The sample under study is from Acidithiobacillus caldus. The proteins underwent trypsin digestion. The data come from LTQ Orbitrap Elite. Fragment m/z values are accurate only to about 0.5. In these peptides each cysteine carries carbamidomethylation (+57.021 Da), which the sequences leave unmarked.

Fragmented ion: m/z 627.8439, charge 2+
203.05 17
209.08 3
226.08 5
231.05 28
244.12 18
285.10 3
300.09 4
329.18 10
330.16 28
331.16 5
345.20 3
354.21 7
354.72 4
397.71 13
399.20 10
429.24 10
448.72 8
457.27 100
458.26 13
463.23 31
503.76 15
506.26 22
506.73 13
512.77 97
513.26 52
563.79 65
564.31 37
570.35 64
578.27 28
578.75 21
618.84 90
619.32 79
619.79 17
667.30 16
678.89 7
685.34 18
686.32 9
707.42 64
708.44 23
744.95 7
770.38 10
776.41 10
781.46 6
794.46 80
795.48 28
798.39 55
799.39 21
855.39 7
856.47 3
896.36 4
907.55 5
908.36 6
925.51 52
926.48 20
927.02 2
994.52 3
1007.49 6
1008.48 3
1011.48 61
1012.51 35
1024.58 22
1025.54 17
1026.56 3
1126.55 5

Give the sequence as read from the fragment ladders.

Converting the precursor at m/z 627.8439 (2+) to neutral mass gives 1253.673 Da.

y ions read from the C-terminal end; the starting point is water plus a proton (19.018):
y2 244.12: +225.10 = a gap, perhaps K/Q + P
y4 457.27: +213.15 = a gap, perhaps G + R, or N + V
y5 570.35: +113.08 = L/I
y6 707.42: +137.07 = H
y7 794.46: +87.04 = S
y8 925.51: +131.05 = M
y9 1024.58: +99.07 = V
Delta (MH+ - last y): 230.10 = a gap, perhaps D + D, or E + T, or M + V

b ions, from the N-terminus, starting at a proton (1.007):
b2 231.05: +230.04 = a gap, perhaps D + D, or E + T, or M + V
b3 330.16: +99.11 = V
b 685.34: +355.18 = an unresolved gap
b 798.39: +113.05 = L/I
b 855.39: +57.00 = G
b 1011.48: +156.09 = R
(MH+ - H2O) less the final b ion: 225.19 = a gap, perhaps K/Q + P

From these steps alone: [230.04]VMSHLGR[225.10]. L stands for leucine or isoleucine, which have the same mass.

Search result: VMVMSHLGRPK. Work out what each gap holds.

230.04: VM, 230.109 by calculation
225.10: PK, 225.148 by calculation
Its calculated mass is 1253.674 Da, and the precursor gives 1253.673.

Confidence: 99%
Peak labels:
| m/z | ion |
|---|---|
| 203.05 | a2 |
| 226.08 | y2-H2O |
| 231.05 | b2 |
| 244.12 | y2 |
| 330.16 | b3 |
| 354.21 | y6 2+ |
| 397.71 | y7 2+ |
| 457.27 | y4 |
| 458.26 | y4 M+1 |
| 463.23 | y8 2+ |
| 503.76 | y9-H2O 2+ |
| 506.26 | b9 2+ |
| 512.77 | y9 2+ |
| 570.35 | y5 |
| 578.27 | y10 2+ |
| 618.84 | precursor-H2O 2+ |
| 667.30 | b6-H2O |
| 685.34 | b6 |
| 686.32 | b6 M+1 |
| 707.42 | y6 |
| 708.44 | y6 M+1 |
| 770.38 | a7 |
| 776.41 | y7-H2O |
| 794.46 | y7 |
| 795.48 | y7 M+1 |
| 798.39 | b7 |
| 799.39 | b7 M+1 |
| 855.39 | b8 |
| 856.47 | b8 M+1 |
| 907.55 | y8-H2O |
| 925.51 | y8 |
| 926.48 | y8 M+1 |
| 994.52 | b9-NH3 |
| 1007.49 | y9-NH3 |
| 1008.48 | y9-NH3 M+1 |
| 1011.48 | b9 |
| 1012.51 | b9 M+1 |
| 1024.58 | y9 |
| 1025.54 | y9 M+1 |